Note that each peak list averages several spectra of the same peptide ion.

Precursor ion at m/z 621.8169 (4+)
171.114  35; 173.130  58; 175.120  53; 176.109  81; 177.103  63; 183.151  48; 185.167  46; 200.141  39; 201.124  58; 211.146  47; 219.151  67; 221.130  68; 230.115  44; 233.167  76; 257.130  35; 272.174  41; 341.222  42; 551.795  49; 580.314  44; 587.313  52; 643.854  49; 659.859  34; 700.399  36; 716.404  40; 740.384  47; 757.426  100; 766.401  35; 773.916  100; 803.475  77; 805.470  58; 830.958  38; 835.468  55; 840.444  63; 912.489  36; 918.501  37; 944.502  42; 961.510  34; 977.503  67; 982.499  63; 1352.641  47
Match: FTQWDFIDLVNKHGIAWHEK [90%]
Theoretical neutral mass: 2483.2386 Da
Explained intensity: 21%
Bond coverage: 6 of 19
Order taken from the database: F1-W4, D5-I7, V10-K12, G14-K20
Annotation:
* 221.130 = a2
* 659.859 = y11 2+
* 716.404 = y12 2+
* 766.401 = y6-NH3
* 773.916 = y13 2+
* 840.444 = y7
* 961.510 = y16 2+
* 977.503 = y8

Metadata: Taxon: Escherichia coli. The fragments were produced by HCD.